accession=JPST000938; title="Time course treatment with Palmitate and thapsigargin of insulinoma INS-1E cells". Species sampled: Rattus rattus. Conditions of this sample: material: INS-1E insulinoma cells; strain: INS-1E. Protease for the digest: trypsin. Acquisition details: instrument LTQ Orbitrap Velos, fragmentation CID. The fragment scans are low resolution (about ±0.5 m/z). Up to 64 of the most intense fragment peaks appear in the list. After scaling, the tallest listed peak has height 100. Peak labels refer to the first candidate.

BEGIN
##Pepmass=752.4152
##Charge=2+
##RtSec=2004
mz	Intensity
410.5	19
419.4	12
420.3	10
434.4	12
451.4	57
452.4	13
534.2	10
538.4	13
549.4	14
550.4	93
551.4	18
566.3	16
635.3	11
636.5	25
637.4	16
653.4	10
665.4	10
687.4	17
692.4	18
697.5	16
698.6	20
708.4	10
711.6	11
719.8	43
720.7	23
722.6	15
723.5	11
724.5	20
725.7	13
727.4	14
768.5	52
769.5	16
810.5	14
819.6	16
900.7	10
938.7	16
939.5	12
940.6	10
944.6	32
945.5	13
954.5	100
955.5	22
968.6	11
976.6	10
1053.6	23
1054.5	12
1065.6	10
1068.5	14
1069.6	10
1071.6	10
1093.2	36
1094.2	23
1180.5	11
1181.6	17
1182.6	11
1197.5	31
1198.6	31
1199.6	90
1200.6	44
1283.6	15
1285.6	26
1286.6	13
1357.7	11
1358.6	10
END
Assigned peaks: b2 at 419.4, y1-NH3 at 434.4, y1 at 451.4, y1 M+1 at 452.4, a3 at 538.4, y2 at 550.4, y2 M+1 at 551.4, b3 at 566.3, b4-H2O at 635.3, b4 at 653.4, y3 at 665.4, b5 at 768.5, b5 M+1 at 769.5, y6 at 938.7, b7 at 954.5, b7 M+1 at 955.5, b8 at 1053.6, b8 M+1 at 1054.5
Best candidate: [iTRAQ8plex]-GGFSDADVK[iTRAQ8plex]
Confidence: 99%
Modified residues: an iTRAQ 8-plex tag on the N-terminus and an iTRAQ 8-plex tag on K9
Formula: C52[13C]14H106N16[15N]2O21
Monoisotopic mass: 1502.8190 Da
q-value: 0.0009
Precursor neutral mass: 1502.816 Da